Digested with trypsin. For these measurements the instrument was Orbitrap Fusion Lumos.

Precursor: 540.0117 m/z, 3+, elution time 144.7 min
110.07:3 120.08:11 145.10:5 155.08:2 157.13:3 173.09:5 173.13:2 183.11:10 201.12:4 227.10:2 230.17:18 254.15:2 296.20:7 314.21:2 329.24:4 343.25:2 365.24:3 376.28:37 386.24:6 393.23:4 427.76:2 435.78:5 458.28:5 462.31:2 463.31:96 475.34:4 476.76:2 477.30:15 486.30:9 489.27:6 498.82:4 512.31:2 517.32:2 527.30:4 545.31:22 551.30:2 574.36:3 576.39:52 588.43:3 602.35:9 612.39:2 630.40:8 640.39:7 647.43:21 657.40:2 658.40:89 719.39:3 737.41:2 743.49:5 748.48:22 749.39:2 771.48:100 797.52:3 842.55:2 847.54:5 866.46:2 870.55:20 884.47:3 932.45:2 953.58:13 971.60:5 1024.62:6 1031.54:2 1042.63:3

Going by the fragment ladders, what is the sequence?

The precursor, m/z 540.0117 with charge state 3+, has neutral mass 1617.013 Da.

From the C-terminus, the y series, with water plus one proton (19.018) as its origin:
y1 376.28: +357.26 = K(+229.16)
y2 463.31: +87.03 = S
y3 576.39: +113.08 = L/I
y4 647.43: +71.04 = A
y5 748.48: +101.05 = T
y6 847.54: +99.06 = V
From the last y ion to the whole peptide (MH+): 770.48 = a gap (residues unknown)

For the b series, read from the N-terminus and start from a proton (1.007):
b1 329.24: +328.23 = V with the terminal +229.16
b2 458.28: +129.04 = E
b3 545.31: +87.03 = S
b4 658.40: +113.09 = L/I
b5 771.48: +113.08 = L/I
b6 870.55: +99.07 = V
b7 971.60: +101.05 = T
b8 1042.63: +71.03 = A
Taking water and the last b ion from MH+ leaves 557.38 = a gap (residues unknown)

The peptide comes out as [+229.1629]-VESLLVTAISK[+229.1629], calculated mass 1617.012 Da. The mass differences alone cannot distinguish L from I.

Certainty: 99%
Ion assignments: y1 (376.28); y2 (463.31); y3 (576.39); y4 (647.43); y5 (748.48); y6 (847.54); b1 (329.24); b2 (458.28); b3 (545.31); b4 (658.40); b5 (771.48); b6 (870.55); b7 (971.60); b8 (1042.63); y4-NH3 (630.40); b3-H2O (527.30); b4-H2O (640.39); b7-H2O (953.58); b8-H2O (1024.62); a3 (517.32); a5 (743.49); a6 (842.55); internal TA-CO (145.10); internal TA-H2O (155.08); internal TA (173.09); internal SL-CO (173.13); internal SL-H2O (183.11); internal SL (201.12); internal SLL-H2O (296.20); internal SLL (314.21); tag ion (230.17)